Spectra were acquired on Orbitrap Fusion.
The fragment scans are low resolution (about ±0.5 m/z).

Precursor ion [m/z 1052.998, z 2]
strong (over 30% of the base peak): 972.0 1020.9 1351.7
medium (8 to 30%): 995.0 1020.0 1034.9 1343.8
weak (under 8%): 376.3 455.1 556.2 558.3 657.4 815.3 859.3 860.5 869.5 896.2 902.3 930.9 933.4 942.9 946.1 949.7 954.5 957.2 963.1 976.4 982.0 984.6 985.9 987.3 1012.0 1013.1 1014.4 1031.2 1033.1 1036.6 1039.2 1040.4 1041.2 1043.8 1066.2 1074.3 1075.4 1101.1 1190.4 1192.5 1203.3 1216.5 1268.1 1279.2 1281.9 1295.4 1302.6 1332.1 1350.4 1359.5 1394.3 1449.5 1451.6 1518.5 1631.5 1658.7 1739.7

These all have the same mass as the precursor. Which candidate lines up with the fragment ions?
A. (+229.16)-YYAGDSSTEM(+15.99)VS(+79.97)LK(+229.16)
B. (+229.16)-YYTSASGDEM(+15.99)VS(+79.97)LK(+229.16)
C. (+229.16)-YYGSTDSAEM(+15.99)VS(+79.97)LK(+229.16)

(+229.16)-YYTSASGDEM(+15.99)VS(+79.97)LK(+229.16), labeled B. Tally of matched b and y ions: 8 for A, 10 for B and 8 for C.

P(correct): 0.99
Fragment annotation: b8 1074.3, y4-H3PO4 657.4, y6-H3PO4 933.4, b10 1350.4, y6-NH3 1014.4, b11 1449.5, b12-H3PO4 1518.5, b5 815.3, y3-H3PO4 558.3, precursor-H2O++ 1043.8, b8 isotope 1075.4, y6 1031.2, y1 376.3, y9-H3PO4 1192.5, y12-H3PO4 1451.6, b2 556.2, b13-H3PO4 1631.5